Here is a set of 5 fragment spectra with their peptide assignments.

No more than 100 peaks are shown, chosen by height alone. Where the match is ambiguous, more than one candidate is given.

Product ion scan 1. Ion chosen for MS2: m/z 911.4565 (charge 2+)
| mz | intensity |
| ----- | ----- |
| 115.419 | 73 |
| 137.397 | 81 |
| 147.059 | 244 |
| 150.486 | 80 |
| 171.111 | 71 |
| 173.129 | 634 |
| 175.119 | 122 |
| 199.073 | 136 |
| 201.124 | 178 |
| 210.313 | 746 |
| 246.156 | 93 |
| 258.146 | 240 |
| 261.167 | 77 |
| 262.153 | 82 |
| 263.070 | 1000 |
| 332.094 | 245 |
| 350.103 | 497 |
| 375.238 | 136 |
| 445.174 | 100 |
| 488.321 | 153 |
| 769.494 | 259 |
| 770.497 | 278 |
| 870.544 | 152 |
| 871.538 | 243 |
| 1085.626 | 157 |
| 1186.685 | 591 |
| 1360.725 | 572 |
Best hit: M[+15.9949]DSLC[+71.0371]TDVTPAIILSR (prob. 90%)
Protein: HPr kinase/phosphorylase (hprK, O34483)
Fragment assignments: 175.119: y1 | 199.073: b2-CH4SO | 262.153: y2 | 263.070: b2 | 332.094: b3-H2O | 350.103: b3 | 375.238: y3 | 445.174: b4-H2O | 488.321: y4 | 769.494: y7 | 870.544: y8

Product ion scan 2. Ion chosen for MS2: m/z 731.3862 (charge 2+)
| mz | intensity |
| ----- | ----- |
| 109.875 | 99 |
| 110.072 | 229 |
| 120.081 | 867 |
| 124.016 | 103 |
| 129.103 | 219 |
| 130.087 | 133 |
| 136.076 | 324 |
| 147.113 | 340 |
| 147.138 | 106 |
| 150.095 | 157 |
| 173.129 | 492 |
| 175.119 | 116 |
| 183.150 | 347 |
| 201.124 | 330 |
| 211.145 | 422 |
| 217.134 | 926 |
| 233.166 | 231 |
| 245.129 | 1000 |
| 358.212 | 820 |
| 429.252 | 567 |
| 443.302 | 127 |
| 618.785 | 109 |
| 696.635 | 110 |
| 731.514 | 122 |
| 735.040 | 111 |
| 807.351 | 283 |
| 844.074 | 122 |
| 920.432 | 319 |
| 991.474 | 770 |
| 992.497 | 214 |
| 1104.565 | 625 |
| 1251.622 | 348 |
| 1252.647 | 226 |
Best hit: IPFLAIEDC[+71.0371]IEK (prob. 90%)
Protein: 1-deoxy-D-xylulose 5-phosphate reductoisomerase (dxr, O31753)
Fragment assignments: 120.081: F immonium | 129.103: y1-H2O | 130.087: y1-NH3 | 147.113: y1 | 183.150: a2 | 211.145: b2 | 217.134: internal-PF-CO | 245.129: internal-PF | 358.212: b3 | 429.252: internal-PFLA | 807.351: y6 | 920.432: y7 | 991.474: y8 | 1104.565: y9 | 1251.622: y10

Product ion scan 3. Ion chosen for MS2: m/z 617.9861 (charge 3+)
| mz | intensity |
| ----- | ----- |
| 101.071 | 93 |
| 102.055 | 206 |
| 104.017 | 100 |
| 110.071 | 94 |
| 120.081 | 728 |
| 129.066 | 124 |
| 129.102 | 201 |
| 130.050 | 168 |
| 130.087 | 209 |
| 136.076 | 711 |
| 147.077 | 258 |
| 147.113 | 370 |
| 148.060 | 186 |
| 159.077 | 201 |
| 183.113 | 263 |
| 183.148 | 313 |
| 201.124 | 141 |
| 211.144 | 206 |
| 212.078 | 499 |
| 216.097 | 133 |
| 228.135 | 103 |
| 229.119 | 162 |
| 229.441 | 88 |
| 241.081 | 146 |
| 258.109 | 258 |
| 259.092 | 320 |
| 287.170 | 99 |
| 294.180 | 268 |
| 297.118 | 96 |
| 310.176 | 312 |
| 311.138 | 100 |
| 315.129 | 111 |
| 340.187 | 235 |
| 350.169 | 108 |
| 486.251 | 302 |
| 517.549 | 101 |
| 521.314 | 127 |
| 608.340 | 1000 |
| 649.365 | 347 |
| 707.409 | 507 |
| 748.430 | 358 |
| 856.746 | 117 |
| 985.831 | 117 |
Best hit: AGSEQLVTGSSQVSGGLFK (prob. 90%)
Elemental formula: C79H130N22O29
Backbone bonds with an ion: 7 of 18
Protein: Uncharacterized protein YhgE (yhgE, P32399)
Fragment assignments: 101.071: a2 | 102.055: E immonium | 120.081: F immonium | 129.066: b2 | 129.102: y1-H2O | 130.087: y1-NH3 | 147.113: y1 | 216.097: b3 | 228.135: internal-GGL | 294.180: y2 | 521.314: y5 | 608.340: y6 | 707.409: y7

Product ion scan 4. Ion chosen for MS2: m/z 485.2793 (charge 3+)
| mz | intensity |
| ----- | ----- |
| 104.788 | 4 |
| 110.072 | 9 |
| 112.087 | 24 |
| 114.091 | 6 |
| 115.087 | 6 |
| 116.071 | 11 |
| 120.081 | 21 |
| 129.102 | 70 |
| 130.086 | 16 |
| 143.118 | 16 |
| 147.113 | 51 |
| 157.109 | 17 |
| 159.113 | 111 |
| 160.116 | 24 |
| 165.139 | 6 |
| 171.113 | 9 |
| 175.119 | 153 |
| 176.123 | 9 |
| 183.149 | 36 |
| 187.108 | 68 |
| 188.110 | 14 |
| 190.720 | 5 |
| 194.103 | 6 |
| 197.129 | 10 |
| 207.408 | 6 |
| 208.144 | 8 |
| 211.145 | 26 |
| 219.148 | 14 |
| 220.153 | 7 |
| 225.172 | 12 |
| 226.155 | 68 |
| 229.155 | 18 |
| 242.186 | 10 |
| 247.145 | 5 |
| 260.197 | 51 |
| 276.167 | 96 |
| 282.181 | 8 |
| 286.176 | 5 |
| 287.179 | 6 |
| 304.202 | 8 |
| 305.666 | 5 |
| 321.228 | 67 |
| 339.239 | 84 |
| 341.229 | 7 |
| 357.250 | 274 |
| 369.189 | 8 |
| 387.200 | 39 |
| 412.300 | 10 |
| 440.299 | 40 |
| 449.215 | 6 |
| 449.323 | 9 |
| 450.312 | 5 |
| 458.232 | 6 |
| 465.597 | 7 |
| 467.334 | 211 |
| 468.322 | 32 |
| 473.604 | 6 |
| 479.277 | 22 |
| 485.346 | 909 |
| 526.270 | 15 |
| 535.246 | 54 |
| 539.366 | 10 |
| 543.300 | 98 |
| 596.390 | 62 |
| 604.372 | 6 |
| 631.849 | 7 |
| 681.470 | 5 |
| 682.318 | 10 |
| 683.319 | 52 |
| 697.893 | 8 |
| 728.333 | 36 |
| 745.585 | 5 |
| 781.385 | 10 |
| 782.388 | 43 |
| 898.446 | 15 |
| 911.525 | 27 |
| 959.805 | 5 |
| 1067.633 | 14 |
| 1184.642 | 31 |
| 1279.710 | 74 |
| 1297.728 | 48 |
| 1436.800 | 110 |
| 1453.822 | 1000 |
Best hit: RIAVVGLSDRPDR (prob. 99%)
Elemental formula: C61H108N22O19
Backbone bonds with an ion: 9 of 12
Protein: Uncharacterized protein YneT (yneT, Q45065)
Fragment assignments: 112.087: R-NH3 immonium | 157.109: y1-H2O | 175.119: y1 | 176.123: y1 iso1 | 194.103: y3++ | 341.229: b3 | 369.189: y3-H2O | 387.200: y3 | 440.299: b4 | 458.232: y8++ | 479.277: precursor-H2O+++ | 526.270: y4-NH3 | 539.366: b5 | 543.300: y4 | 596.390: b6 | 631.849: b12-NH3++ | 728.333: y6-NH3 | 898.446: y8-NH3 | 911.525: b9 | 1067.633: b10 | 1184.642: y11 | 1279.710: b12 | 1297.728: y12 | 1453.822: precursor

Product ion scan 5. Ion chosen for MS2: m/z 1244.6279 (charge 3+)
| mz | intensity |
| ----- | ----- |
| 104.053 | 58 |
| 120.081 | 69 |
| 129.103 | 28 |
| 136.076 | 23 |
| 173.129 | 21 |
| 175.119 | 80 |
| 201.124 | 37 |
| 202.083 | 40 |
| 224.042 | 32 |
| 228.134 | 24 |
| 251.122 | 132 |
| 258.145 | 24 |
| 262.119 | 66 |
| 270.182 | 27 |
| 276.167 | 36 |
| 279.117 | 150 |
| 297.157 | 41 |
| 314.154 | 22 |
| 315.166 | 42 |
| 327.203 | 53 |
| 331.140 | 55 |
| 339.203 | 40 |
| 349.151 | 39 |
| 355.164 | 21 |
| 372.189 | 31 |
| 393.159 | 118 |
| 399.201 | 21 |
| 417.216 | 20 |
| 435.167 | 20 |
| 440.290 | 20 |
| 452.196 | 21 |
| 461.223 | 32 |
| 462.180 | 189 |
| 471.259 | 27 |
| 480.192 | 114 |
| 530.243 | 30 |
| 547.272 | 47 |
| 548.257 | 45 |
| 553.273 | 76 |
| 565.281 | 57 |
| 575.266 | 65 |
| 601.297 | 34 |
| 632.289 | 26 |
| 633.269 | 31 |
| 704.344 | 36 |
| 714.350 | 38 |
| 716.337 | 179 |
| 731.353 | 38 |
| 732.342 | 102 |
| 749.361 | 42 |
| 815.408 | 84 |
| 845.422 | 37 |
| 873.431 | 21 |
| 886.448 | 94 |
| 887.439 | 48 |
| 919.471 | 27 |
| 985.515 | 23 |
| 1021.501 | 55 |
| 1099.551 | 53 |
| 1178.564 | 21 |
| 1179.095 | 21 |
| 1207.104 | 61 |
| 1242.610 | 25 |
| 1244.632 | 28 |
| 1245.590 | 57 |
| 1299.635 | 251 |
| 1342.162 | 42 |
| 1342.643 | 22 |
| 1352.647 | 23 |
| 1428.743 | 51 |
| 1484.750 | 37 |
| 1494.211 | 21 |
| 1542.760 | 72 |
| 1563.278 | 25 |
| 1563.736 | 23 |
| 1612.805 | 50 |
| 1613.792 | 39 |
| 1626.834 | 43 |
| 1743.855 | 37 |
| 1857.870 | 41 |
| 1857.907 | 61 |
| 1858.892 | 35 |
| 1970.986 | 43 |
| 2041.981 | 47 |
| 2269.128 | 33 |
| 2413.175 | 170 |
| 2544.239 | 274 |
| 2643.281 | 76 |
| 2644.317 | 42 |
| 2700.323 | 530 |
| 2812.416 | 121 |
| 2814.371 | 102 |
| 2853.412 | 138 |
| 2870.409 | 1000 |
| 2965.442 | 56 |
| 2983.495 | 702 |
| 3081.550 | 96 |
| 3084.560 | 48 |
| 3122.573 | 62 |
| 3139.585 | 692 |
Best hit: MFNTIGVIGLGVMGSNIALNMANKGENVAVYNYTR (prob. 90%)
Elemental formula: C163H263N45O49S3
Backbone bonds with an ion: 11 of 34
Protein: Decarboxylating NADP(+)-dependent phosphogluconate dehydrogenase (gnd, A0AC62A1D9)
Fragment assignments: 104.053: M immonium | 120.081: F immonium | 136.076: Y immonium | 175.119: y1 | 251.122: a2 | 276.167: y2 | 279.117: b2 | 393.159: b3 | 399.201: y6-H2O++ | 553.273: y4 | 716.337: y5 | 815.408: y6 | 886.448: y7 | 985.515: y8 | 1099.551: y9 | 1244.632: precursor+++ | 1563.278: y30++

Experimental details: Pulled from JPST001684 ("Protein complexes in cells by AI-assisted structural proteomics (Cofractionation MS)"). Sample from Bacillus subtilis subsp. subtilis str. 168. Enzyme used for proteolysis: trypsin. Instrument: Q Exactive.